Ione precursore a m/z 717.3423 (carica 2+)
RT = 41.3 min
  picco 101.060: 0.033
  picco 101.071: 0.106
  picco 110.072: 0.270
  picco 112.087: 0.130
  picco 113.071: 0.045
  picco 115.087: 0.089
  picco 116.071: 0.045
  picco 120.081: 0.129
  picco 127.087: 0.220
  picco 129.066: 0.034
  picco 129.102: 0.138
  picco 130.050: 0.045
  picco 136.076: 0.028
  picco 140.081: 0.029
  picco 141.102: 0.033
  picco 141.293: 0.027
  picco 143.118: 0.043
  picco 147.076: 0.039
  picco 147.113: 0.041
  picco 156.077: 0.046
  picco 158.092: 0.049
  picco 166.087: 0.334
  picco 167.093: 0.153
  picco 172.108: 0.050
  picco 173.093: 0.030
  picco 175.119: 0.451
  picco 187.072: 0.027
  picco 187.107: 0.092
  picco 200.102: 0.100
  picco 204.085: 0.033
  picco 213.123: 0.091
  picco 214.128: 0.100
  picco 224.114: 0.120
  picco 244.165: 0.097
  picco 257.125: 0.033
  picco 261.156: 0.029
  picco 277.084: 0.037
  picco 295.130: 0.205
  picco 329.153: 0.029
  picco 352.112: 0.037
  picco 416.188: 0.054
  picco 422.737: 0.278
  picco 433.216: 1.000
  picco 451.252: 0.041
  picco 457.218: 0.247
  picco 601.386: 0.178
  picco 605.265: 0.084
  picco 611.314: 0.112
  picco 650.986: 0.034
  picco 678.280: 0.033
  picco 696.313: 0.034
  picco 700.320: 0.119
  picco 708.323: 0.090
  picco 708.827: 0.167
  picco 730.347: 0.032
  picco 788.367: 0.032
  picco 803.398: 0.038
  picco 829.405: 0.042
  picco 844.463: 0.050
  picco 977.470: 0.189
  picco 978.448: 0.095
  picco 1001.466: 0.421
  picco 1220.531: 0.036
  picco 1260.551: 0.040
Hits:
#1 [Carbamidomethyl]-RQDSSVVGDSGNR [leaning, 80%]
Annotation: y(1) +R at 175.119, y(4) +SGN at 433.216, y(6) +GD at 605.265, y(8) +VV at 803.398, y(10) +SS at 977.470, y(12) +QD at 1220.531, b(1) +[Carbamidomethyl]-R at 214.128, b(3) +QD at 457.218, b(6) +SSV at 730.347, b(7) +V at 829.405, b(9) +GD at 1001.466, y(1)-NH3 at 158.092, y(3)-NH3 at 329.153, y(4)-NH3 at 416.188, prec-H2O^2 at 708.323, prec-NH3^2 at 708.827, internal-SV at 187.107, immonium Q at 101.071, immonium R-NH3 at 112.087

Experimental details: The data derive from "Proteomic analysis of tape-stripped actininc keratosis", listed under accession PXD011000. Organism(s): Homo sapiens. Sample details: material: skin stratum corneum (tape strip); clinical group: actinic keratosis lesion. The digestion used trypsin. Precursors were fragmented using HCD; instrument: Q Exactive.